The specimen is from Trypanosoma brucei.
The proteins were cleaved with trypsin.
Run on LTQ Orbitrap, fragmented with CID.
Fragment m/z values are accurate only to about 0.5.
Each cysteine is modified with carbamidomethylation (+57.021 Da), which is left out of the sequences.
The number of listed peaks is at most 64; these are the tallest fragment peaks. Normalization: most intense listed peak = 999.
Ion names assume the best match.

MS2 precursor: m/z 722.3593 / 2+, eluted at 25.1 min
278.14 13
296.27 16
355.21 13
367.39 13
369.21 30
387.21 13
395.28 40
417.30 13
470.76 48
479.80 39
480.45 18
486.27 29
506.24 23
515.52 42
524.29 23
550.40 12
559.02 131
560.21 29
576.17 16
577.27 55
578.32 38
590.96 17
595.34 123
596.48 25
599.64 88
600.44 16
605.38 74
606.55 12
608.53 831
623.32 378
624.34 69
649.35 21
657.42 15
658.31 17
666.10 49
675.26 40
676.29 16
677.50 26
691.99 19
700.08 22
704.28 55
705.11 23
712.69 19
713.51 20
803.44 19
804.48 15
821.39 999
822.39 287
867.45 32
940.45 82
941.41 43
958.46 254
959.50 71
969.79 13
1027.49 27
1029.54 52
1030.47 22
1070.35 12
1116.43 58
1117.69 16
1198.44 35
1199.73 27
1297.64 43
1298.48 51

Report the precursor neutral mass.
1442.704 Da; that is (m/z − 1.00728) times 2.

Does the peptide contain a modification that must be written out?
Nope.

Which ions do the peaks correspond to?
577.27 is y5; 821.39 is y7; 958.46 is y8; 479.80 is y8²⁺; 1029.54 is y9; 1116.43 is y10; 559.02 is y10²⁺; 608.53 is y11²⁺; 486.27 is b5; 623.32 is b6; 867.45 is b8; 1027.49 is b9; 1198.44 is b11; 1297.64 is b12; 649.35 is b12²⁺; 940.45 is y8-H2O; 605.38 is b6-H2O; 595.34 is a6; 599.64 is b11²⁺ or y11-H2O²⁺; 606.55 is b6-H2O 13C; 624.34 is b6 13C; 822.39 is y7 13C; 959.50 is y8 13C; 1030.47 is y9 13C

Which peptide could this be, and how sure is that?
1. LDVSAHPFCGNVK | 0.99

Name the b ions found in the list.
b5, b6, b8, b9, b11 and b12.

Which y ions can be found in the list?
y5, y7, y8, y9, y10 and y11.

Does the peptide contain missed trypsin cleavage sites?
Count: 0.